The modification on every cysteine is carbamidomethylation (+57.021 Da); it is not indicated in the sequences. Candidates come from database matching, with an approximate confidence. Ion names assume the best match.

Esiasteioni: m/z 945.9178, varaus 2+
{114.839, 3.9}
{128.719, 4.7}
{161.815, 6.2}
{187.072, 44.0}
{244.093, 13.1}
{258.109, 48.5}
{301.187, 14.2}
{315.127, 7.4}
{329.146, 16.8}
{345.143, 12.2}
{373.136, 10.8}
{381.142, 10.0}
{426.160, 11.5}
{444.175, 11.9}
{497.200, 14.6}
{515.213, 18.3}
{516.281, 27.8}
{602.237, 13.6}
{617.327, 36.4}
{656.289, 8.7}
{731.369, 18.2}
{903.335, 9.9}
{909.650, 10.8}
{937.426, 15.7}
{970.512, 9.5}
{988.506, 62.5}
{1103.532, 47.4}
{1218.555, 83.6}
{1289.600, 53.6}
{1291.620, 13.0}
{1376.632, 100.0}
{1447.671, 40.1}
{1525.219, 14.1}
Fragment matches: y3 +GPK (301.187), y6 +SGA (516.281), y7 +T (617.327), y8 +N (731.369), y11 +GSL (988.506), y12 +D (1103.532), y13 +D (1218.555), y14 +A (1289.600), y15 +S (1376.632), y16 +A (1447.671), b2 +GE (187.072), b3 +G (244.093), b4 +E (373.136), b5 +A (444.175), b6 +A (515.213), b7 +S (602.237), b10 +ADD (903.335), b5-H2O (426.160), b6-H2O (497.200), a4 (345.143), internal-GEA (258.109), internal-GEAA (329.146)
Best match: GEGEAASADDGSLNTSGAGPK (prob. 99%)
Calculated monoisotopic mass: 1889.8239 Da; Backbone bonds with an ion: 13 of 20; From protein: BRISC and BRCA1-A complex member 1 (BABAM1, Q9NWV8); Residues: 51-71; Order taken from the database: G1-E2, G11-L13, S16-A18, G19-K21

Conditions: This sample is of Homo sapiens origin. Fragmented using HCD.